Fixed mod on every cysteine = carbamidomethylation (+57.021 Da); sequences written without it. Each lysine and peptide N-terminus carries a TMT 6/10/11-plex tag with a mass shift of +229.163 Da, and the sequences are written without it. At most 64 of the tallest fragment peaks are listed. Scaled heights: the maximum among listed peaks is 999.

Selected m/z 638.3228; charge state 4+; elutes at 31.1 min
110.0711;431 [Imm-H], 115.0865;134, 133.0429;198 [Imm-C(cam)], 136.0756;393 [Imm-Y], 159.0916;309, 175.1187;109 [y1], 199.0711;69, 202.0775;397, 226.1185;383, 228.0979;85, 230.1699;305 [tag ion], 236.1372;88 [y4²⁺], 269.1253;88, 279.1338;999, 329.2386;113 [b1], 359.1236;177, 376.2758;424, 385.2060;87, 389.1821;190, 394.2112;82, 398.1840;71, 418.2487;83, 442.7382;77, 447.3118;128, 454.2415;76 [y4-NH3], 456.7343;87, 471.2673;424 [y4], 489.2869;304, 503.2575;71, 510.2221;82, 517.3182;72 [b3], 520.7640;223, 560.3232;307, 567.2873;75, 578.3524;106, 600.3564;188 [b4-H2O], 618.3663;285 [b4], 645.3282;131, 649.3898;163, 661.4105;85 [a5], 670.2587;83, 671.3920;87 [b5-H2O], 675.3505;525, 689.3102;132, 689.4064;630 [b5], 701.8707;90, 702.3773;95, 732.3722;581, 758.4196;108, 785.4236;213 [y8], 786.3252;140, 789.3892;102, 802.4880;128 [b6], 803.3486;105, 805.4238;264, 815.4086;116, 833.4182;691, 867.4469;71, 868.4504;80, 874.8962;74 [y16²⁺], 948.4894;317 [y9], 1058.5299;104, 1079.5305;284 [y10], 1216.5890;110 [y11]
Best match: VTSTAICGSDLHMYSGGIPQAR (99%)
Modified residues: only the fixed ones; Calculated mass: 2549.2569 Da; Error: +2.0 ppm; Share of listed intensity explained: 35%; Bonds covered: 11 of 21; Residues the ladder does not order: T2-S3, C7-L11, S15-I18, P19-A21

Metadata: The sample was obtained from Chryseobacterium sp. P567. Conditions of this sample: strain: WX1; material: cells; time: 24 h; medium: doxycycline degradation medium. Peptides were produced with trypsin as the protease. Spectra were acquired by HCD fragmentation; the instrument was Orbitrap Exploris 480.